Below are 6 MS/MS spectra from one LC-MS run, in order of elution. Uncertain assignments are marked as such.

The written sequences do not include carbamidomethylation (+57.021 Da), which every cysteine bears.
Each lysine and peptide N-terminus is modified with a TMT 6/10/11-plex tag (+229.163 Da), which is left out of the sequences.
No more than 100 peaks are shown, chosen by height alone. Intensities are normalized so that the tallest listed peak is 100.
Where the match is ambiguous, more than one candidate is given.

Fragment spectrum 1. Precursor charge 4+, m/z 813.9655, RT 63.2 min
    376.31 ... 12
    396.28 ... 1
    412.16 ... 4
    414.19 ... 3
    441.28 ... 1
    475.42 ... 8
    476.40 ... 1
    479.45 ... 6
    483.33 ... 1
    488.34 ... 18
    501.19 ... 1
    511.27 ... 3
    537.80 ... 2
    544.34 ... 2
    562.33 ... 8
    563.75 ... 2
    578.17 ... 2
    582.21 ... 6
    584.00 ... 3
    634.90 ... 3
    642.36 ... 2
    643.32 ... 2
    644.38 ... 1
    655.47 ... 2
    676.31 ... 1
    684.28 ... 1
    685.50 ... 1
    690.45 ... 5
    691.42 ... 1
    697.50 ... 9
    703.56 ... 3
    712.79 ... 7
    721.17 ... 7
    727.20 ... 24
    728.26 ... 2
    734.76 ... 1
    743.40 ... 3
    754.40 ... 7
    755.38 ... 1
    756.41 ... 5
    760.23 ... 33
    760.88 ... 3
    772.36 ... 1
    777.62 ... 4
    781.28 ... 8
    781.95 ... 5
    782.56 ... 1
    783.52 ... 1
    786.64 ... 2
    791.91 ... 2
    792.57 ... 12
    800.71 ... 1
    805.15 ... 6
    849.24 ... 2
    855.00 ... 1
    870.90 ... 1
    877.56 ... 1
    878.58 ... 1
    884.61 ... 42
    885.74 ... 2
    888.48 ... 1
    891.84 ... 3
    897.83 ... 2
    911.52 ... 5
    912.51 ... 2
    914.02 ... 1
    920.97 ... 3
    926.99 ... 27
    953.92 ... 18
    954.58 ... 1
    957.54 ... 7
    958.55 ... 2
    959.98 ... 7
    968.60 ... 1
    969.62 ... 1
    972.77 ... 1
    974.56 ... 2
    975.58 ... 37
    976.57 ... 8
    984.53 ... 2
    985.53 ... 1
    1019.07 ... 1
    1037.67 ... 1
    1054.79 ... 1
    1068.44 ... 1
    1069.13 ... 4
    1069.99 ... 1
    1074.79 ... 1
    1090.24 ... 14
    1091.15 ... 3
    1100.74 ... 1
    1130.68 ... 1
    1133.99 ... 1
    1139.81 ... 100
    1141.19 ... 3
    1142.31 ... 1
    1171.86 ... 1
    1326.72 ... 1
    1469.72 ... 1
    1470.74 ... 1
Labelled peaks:
  376.31 y1
  475.42 y2
  562.33 y3
  690.45 y4
  777.62 y5
  975.58 y7
  488.34 y7^2
  911.52 b7
  884.61 b13^2
  1090.24 b18^2
  1139.81 b19^2
  957.54 y7-H2O
  476.40 y2+i
  691.42 y4+i
  912.51 b7+i
  976.57 y7+i
Proposed peptides:
  SQVPAAQPTAETKPATAAVPTSQSVK, probability 0.99
Modifications: only the fixed ones | Calculated mass: 3251.8334 Da | From protein: Zinc fingers and homeoboxes protein 1 (ZHX1, Q9UKY1) | Taxon: Homo sapiens | Measured neutral mass: 3251.833 Da

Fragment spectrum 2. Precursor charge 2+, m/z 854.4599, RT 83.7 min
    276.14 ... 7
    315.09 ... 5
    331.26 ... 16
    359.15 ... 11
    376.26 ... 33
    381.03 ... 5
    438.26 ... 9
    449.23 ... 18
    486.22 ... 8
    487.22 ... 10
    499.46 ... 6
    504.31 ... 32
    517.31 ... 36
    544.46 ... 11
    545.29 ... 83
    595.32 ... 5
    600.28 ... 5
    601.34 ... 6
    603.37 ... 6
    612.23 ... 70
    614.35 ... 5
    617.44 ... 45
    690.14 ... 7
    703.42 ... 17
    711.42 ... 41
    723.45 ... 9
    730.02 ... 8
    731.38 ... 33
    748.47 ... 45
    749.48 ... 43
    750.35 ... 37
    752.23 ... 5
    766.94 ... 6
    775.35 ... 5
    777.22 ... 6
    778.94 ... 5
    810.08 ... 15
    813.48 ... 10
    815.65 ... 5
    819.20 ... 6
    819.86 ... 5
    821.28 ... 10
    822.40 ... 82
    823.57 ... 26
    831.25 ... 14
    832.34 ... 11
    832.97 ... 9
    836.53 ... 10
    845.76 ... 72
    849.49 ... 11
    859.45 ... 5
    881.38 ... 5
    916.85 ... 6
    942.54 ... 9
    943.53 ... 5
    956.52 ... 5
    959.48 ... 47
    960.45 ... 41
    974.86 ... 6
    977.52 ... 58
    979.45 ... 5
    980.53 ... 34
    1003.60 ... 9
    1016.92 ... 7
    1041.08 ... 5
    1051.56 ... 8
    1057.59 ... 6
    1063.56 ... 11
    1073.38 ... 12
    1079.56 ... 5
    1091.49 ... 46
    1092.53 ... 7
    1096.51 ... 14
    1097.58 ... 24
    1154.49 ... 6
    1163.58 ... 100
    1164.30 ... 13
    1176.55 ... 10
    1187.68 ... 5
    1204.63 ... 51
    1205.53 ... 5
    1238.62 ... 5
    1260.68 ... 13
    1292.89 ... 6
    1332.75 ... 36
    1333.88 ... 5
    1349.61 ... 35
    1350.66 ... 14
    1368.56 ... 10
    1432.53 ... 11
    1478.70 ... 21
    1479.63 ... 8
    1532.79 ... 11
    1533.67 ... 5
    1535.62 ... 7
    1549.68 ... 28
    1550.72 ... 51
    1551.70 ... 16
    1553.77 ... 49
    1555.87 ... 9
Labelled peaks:
  376.26 y1
  504.31 y2
  617.44 y3
  748.47 y4
  849.49 y5
  977.52 y6
  1163.58 y7
  1349.61 y9
  359.15 b1
  545.29 b3
  731.38 b4
  859.45 b5
  1091.49 b7
  1204.63 b8
  1332.75 b9
  486.22 y2-H2O
  487.22 y2-NH3
  942.54 b6-H2O
  1187.68 b8-NH3
  331.26 a1
  517.31 a3
  703.42 a4
  1176.55 a8
  845.76 prec-H2O^2
  1092.53 b7+i
  1205.53 b8+i
  1333.88 b9+i
  1350.66 y9+i
Proposed peptides:
  EGEWQTMIQK, probability 0.99
Modifications: only the fixed ones | Calculated mass: 1706.9067 Da | From protein: Ran-binding protein 9 (RANBP9, Q96S59) | Taxon: Homo sapiens | Measured neutral mass: 1706.905 Da

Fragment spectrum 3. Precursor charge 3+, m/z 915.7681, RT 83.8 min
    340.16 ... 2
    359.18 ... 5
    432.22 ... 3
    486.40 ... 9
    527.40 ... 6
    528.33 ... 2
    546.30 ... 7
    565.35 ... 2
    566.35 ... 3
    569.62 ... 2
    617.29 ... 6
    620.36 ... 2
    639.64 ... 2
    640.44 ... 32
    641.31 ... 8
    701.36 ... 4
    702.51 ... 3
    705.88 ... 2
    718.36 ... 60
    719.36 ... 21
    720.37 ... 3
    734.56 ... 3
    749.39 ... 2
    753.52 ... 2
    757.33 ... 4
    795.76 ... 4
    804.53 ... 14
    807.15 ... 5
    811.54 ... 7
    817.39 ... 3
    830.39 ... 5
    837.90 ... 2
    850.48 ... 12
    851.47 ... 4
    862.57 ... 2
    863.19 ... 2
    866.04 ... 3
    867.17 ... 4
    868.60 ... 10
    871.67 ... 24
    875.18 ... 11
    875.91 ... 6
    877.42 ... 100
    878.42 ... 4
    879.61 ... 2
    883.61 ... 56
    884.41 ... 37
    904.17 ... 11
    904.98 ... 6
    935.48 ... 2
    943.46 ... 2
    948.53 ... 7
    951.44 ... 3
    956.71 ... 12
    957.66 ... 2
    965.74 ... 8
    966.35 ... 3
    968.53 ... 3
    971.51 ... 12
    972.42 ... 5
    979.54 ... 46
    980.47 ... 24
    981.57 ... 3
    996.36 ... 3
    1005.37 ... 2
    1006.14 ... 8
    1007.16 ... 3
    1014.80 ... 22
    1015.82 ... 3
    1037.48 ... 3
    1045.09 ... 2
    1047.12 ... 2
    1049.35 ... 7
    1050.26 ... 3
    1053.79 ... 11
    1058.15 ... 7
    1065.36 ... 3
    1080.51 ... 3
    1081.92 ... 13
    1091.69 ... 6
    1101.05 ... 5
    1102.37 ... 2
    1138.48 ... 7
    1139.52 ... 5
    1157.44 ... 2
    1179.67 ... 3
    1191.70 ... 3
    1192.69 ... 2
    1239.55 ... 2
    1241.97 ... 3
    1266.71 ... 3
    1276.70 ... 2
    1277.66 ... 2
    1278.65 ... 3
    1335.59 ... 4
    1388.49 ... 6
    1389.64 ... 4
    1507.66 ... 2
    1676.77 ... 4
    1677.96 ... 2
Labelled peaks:
  432.22 y4
  546.30 y5
  617.29 y6
  718.36 y7
  817.39 y8
  971.51 y10
  486.40 y10^2
  1138.48 y11
  1239.55 y12
  620.36 y12^2
  705.88 y14^2
  948.53 y19^2
  1053.79 y21^2
  359.18 b1
  527.40 b3
  640.44 b4
  850.48 b6
  979.54 b7
  1191.70 b9
  1278.65 b10
  804.53 b14^2
  1014.80 b18^2
  701.36 y7-NH3
  1676.77 b15-H3PO4
  875.18 y18-H2O^2 or y18-NH3^2
  641.31 b4+i
  719.36 y7+i
  851.47 b6+i
  972.42 y10+i
  980.47 b7+i
  1139.52 y11+i
  1192.69 b9+i
  1677.96 b15-H3PO4+i
Proposed peptides:
  EPALPLEPDSGGNTS(+79.97)PGVTANGEAR, probability 0.99
Modifications: phosphorylation on S15 | Calculated mass: 2744.2857 Da | From protein: Rho guanine nucleotide exchange factor 2 (ARHGEF2, Q92974) | Taxon: Homo sapiens | Measured neutral mass: 2744.282 Da

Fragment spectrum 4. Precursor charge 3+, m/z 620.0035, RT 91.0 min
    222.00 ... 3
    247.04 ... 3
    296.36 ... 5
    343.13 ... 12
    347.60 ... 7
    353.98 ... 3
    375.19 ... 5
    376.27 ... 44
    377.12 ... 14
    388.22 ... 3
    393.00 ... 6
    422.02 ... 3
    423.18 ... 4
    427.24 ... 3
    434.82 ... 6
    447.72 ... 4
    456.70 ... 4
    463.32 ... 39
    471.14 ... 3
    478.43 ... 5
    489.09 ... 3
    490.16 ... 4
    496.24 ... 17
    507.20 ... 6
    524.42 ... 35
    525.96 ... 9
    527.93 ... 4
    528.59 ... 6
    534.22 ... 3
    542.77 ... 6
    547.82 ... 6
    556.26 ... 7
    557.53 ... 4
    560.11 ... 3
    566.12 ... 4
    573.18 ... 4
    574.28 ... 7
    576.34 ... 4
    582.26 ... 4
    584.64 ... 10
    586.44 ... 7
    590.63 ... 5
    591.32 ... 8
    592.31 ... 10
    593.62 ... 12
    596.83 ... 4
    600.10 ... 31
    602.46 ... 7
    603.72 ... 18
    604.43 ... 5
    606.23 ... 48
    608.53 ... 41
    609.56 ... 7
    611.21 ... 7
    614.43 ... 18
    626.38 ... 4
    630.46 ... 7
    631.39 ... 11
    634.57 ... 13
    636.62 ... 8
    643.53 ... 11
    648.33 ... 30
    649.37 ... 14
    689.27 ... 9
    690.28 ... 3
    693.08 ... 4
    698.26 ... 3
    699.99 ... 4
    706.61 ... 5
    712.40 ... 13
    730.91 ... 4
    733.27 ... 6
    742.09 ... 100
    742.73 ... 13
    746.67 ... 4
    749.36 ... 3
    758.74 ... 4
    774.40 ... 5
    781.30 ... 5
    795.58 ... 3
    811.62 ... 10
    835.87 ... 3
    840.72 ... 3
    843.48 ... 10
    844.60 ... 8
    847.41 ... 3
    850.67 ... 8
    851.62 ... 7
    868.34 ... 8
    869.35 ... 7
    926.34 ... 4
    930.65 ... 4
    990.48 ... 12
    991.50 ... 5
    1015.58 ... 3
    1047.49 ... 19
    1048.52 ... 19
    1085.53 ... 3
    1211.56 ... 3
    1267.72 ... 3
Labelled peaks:
  376.27 y1
  463.32 y2
  591.32 y3
  648.33 y4
  811.62 y5
  434.82 y6^2
  1015.58 y7
  343.13 b1
  712.40 b5
  843.48 b6
  990.48 b7
  496.24 b7^2
  1047.49 b8
  524.42 b8^2
  606.23 b9^2
  1267.72 b10
  634.57 b10^2
  742.09 b12^2
  631.39 y4-NH3
  689.27 b11-H2O^2
  377.12 y1+i
  649.37 y4+i
  991.50 b7+i
Proposed peptides:
  LPGSQMFGYGQSK, probability 0.99
Modifications: only the fixed ones | Calculated mass: 1856.9860 Da | From protein: RNA-binding protein 6 (RBM6, P78332) | Taxon: Homo sapiens | Measured neutral mass: 1856.989 Da

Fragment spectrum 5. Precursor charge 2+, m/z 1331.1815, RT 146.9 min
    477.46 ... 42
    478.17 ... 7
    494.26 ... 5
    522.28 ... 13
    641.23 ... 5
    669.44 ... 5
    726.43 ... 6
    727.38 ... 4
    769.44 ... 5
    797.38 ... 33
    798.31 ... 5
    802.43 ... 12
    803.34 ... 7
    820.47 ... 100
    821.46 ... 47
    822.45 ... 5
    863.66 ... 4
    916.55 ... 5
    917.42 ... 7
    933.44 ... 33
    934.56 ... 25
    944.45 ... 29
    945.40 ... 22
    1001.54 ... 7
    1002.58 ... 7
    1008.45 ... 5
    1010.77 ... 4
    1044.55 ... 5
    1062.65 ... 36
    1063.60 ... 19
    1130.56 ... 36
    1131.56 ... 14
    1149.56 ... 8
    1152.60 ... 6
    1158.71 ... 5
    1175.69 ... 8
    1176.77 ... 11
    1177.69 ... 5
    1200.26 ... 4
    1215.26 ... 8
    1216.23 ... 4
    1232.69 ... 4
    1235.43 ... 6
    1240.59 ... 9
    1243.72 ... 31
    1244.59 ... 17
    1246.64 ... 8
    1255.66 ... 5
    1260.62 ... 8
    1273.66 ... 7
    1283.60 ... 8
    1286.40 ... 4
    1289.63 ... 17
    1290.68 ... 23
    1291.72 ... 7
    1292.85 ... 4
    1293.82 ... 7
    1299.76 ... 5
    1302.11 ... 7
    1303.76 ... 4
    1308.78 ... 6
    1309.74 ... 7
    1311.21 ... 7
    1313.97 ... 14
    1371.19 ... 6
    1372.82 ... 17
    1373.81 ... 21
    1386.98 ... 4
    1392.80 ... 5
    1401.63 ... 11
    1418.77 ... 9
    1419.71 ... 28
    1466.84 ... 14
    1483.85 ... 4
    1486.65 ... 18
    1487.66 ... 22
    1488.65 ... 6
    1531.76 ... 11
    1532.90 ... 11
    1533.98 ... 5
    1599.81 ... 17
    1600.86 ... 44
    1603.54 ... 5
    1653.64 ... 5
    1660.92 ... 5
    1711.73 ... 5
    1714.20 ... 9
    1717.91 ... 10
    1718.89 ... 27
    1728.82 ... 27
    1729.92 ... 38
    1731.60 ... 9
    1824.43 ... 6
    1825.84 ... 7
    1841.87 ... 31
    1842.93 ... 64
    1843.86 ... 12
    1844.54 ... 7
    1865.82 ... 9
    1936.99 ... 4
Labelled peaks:
  477.46 y2
  820.47 y5
  933.44 y6
  1062.65 y7
  1175.69 y8
  1289.63 y9
  1418.77 y10
  1531.76 y11
  1660.92 y12
  1717.91 y13
  522.28 b2
  669.44 b3
  726.43 b4
  797.38 b5
  944.45 b6
  1001.54 b7
  1130.56 b8
  1243.72 b9
  1372.82 b10
  1486.65 b11
  1599.81 b12
  1728.82 b13
  1841.87 b14
  802.43 y5-H2O
  1044.55 y7-H2O
  1158.71 y8-NH3
  1401.63 y10-NH3
  1711.73 b13-NH3
  494.26 a2
  641.23 a3
  769.44 a5
  798.31 b5+i
  821.46 y5+i
  945.40 b6+i
  1063.60 y7+i
  1131.56 b8+i
  1244.59 b9+i
  1532.90 y11+i
Proposed peptides:
  EYFGAFGEIENIELPMDTK, probability 0.99
Modifications: only the fixed ones | Calculated mass: 2660.3450 Da | From protein: Heterogeneous nuclear ribonucleoprotein D-like (HNRNPDL, O14979) | Taxon: Homo sapiens | Measured neutral mass: 2660.348 Da

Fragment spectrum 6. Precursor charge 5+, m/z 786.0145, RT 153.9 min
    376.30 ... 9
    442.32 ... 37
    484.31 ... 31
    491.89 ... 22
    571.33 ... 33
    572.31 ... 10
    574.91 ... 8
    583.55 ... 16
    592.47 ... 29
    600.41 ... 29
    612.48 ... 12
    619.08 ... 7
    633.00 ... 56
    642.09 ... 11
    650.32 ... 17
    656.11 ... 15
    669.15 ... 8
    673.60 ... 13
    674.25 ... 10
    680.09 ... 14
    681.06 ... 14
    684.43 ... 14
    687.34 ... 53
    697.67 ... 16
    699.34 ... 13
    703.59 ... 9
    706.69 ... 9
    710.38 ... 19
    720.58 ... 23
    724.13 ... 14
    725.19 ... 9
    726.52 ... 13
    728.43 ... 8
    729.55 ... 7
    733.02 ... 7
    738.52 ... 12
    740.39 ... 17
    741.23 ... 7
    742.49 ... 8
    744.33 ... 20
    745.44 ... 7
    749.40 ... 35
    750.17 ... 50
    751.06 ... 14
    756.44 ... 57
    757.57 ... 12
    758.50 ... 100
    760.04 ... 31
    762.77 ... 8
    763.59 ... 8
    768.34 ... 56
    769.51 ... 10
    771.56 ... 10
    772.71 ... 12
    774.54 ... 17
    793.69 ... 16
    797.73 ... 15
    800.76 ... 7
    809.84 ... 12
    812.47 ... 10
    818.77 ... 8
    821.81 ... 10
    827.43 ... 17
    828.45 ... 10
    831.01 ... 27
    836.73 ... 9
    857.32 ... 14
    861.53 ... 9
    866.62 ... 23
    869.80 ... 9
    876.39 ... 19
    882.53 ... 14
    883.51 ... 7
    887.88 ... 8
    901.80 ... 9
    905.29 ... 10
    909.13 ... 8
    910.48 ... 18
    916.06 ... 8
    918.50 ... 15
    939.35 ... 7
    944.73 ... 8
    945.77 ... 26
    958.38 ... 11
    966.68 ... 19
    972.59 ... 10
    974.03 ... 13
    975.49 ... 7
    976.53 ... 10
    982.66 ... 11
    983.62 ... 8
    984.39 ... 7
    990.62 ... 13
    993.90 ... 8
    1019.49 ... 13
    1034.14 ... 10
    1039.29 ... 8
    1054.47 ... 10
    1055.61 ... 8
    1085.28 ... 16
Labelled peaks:
  484.31 y4
  699.34 y6
  756.44 y7
  827.43 y8
  760.04 y15^2
  684.43 b5
  812.47 b6
  883.51 b7
  442.32 b7^2
  982.66 b8
  749.40 b13^2
  571.33 y5 or b4
  757.57 y7+i
  828.45 y8+i
  983.62 b8+i
Proposed peptides:
  AQAALQAVNSVQSGNLALAASAAAVDAGM(+15.99)AMAGQSPVLR, probability 0.60
  AQAALQAVNSVQSGNLALAASAAAVDAGMAM(+15.99)AGQSPVLR, probability 0.30
Too few site-determining ions to place the modification firmly.
From protein: Polypyrimidine tract-binding protein 1 (PTBP1, P26599) | Taxon: Homo sapiens | Measured neutral mass: 3925.036 Da

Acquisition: Source species: Homo sapiens. The sample: fraction: 5. Digestion enzyme: trypsin. Which instrument and fragmentation? Orbitrap Fusion Lumos and CID. Fragments were measured at unit resolution, so match them within 0.5 m/z.